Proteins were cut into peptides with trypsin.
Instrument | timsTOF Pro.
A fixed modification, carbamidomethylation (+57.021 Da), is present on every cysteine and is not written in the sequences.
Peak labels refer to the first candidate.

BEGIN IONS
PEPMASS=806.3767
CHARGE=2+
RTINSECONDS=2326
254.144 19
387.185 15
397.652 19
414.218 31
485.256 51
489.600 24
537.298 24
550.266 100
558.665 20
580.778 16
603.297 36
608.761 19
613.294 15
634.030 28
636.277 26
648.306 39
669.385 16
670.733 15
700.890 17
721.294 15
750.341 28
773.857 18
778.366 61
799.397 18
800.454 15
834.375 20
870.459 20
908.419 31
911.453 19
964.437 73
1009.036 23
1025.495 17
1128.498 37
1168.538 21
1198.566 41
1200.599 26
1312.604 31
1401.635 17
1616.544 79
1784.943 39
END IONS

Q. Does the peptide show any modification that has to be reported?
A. No modification to report.

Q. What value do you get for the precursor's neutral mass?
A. That works out to 1610.739 Da: (m/z − 1.00728) × 2.

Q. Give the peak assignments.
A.
550.266: y4
778.366: y6
964.437: y8
1312.604: y11
414.218: b3
485.256: b4
648.306: b5
834.375: b7

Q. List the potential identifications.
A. LWNAYGEIDPDYR (99%)